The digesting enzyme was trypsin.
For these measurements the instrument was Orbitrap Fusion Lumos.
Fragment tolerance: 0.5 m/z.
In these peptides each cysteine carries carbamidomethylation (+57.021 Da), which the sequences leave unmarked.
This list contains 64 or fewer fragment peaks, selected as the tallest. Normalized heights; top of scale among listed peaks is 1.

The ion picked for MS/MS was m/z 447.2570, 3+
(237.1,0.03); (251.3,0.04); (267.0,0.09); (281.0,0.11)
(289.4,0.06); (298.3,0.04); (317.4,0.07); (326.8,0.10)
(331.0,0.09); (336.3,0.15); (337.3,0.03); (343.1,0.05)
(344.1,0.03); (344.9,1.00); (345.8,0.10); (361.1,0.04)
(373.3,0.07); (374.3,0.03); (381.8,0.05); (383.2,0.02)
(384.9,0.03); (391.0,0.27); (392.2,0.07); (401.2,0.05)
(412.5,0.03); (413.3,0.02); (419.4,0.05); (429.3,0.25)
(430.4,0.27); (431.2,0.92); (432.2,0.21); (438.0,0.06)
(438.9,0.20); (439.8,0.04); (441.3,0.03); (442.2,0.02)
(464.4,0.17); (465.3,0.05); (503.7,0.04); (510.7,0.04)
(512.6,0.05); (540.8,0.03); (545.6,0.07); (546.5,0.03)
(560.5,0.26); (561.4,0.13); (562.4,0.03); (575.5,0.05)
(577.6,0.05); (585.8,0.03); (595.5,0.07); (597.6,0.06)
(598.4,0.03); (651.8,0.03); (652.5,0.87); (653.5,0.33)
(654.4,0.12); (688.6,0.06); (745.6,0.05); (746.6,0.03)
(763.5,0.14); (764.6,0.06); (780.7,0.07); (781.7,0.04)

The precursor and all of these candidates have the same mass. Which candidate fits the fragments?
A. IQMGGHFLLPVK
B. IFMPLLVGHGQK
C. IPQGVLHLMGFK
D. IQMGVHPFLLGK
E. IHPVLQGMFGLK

Answer: E
Count of matched b and y ions: 4 for A, 3 for B, 6 for C, 10 for D and 20 for E.

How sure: almost certain, 99%
Fragment ions: 251.3 b2 | 281.0 b5++ | 317.4 y3 | 326.8 y6++ | 344.9 b6++ | 373.3 b7++ | 391.0 y7++ | 429.3 b4-H2O | 438.9 b8++ | 464.4 y4 | 465.3 y4 isotope | 560.5 b5 | 561.4 b5 isotope | 595.5 y5 | 652.5 y6 | 653.5 y6 isotope | 688.6 b6 | 745.6 b7 | 746.6 b7 isotope | 763.5 y7-NH3 | 764.6 y7-NH3 isotope